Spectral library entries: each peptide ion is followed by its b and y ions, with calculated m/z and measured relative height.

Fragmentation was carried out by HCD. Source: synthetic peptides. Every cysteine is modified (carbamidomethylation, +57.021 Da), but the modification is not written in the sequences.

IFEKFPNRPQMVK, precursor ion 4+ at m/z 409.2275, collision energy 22
147.11	73	y1
261.16	59	b2
377.21	17	b9 3+
381.71	15	b6 2+
415.57	20	y10 3+
436.74	25	y7 2+
458.58	99	y11 3+
485.27	204	y8 2+
507.61	999	y12 3+
558.80	125	y9 2+
602.33	16	y5
622.85	85	y10 2+
687.37	35	y11 2+

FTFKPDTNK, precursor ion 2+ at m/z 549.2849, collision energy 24
147.11	206	y1
249.12	429	b2
261.16	63	y2
351.69	7	y6 2+
362.20	498	y3
396.19	40	b3
425.23	399	y7 2+
475.75	425	y8 2+
477.23	12	y4
524.29	102	b4
574.28	999	y5
702.38	299	y6
736.37	387	b6
837.41	65	b7
849.45	633	y7
950.49	89	y8
951.46	167	b8

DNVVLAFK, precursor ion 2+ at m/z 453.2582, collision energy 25
147.11	84	y1
230.08	878	b2
289.19	11	y5 2+
294.18	205	y2
329.15	237	b3
338.72	18	y6 2+
365.22	235	y3
395.74	10	y7 2+
428.21	49	b4
478.30	943	y4
541.30	12	b5
577.37	999	y5
612.34	9	b6
676.44	593	y6
790.48	7	y7

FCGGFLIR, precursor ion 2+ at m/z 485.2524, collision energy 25
175.12	35	y1
288.20	23	y2
308.11	267	b2
365.13	18	b3
401.29	36	y3
411.72	208	y7 2+
422.15	13	b4
548.36	30	y4
569.22	4	b5
605.38	79	y5
662.40	999	y6
682.30	7	b6
795.39	2	b7
822.43	197	y7

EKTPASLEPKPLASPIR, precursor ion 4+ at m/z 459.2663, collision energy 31
175.12	152	y1
193.13	236	y3 2+
228.63	12	b4 2+
236.65	104	y4 2+
258.14	68	b2
272.17	18	y5 2+
288.20	122	y2
326.87	14	y9 3+
359.19	96	b3
364.20	16	b7 2+
377.23	212	y7 2+
385.26	637	y3
428.72	7	b8 2+
441.28	98	y8 2+
456.25	17	b4
472.29	341	y4
489.81	269	y9 2+
526.31	10	y15 3+
527.28	33	b5
541.30	22	b10 2+
543.32	256	y5
554.33	41	y10 2+
589.82	15	b11 2+
610.87	84	y11 2+
614.31	93	b6
646.37	32	b12 2+
654.39	140	y12 2+
656.41	69	y6
681.89	22	b13 2+
689.91	20	y13 2+
727.40	57	b7
738.43	8	y14 2+
753.46	999	y7
856.44	27	b8
881.56	20	y8
978.61	57	y9
1107.65	7	y10

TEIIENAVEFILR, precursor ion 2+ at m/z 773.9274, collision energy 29
175.12	157	y1
231.10	999	b2
288.20	113	y2
344.18	695	b3
401.29	68	y3
457.27	107	b4
548.36	135	y4
586.31	64	b5
658.88	26	y11 2+
677.40	207	y5
771.39	73	b7
776.47	258	y6
847.50	173	y7
961.55	321	y8
1090.59	454	y9
1203.67	283	y10
1316.76	106	y11

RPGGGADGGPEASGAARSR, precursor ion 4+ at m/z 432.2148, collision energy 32
175.12	72	y1
213.12	11	b5 2+
248.63	52	b6 2+
254.16	78	b2
262.15	37	y2
306.15	99	b7 2+
309.18	65	y6 2+
311.18	18	b3
334.51	626	y10 3+
334.66	130	b8 2+
352.69	290	y7 2+
353.52	22	y11 3+
363.17	42	b9 2+
368.20	50	b4
388.21	987	y8 2+
425.23	390	b5
452.73	999	y9 2+
489.29	12	y4
496.26	340	b6
501.26	870	y10 2+
529.77	181	y11 2+
558.28	332	y12 2+
611.29	269	b7
615.79	113	y13 2+
617.35	28	y6
651.31	12	y14 2+
668.31	167	b8
704.38	53	y7
725.33	381	b9
775.42	36	y8
904.46	29	y9

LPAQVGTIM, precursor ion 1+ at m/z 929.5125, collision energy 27
211.14	120	b2
263.14	43	y2
282.18	98	b3
364.19	30	y3
410.24	941	b4
509.31	999	b5
520.28	114	y5
566.33	278	b6
648.34	160	y6
667.38	657	b7
719.38	50	y7
780.46	631	b8
816.43	230	y8

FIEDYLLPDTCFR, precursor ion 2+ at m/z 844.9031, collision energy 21
175.12	6	y1
261.16	74	b2
322.19	5	y2
390.20	35	b3
398.18	1	y6 2+
454.72	1	y7 2+
482.22	10	y3
505.23	59	b4
511.26	1	y8 2+
583.27	29	y4
592.79	2	y9 2+
668.29	114	b5
698.29	15	y5
714.83	16	y11 2+
771.37	3	y12 2+
781.38	267	b6
795.35	999	y6
894.46	250	b7
908.43	305	y7
991.51	4	b8
1021.51	146	y8
1106.54	2	b9
1184.58	41	y9
1207.59	2	b10
1299.60	42	y10
1367.62	1	b11
1428.65	56	y11

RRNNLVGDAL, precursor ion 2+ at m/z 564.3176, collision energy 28
132.10	14	y1
203.14	20	y2
327.69	12	b5 2+
375.19	7	y4
377.23	32	b6 2+
405.74	11	b7 2+
427.25	22	b3
463.25	999	b8 2+
498.77	50	b9 2+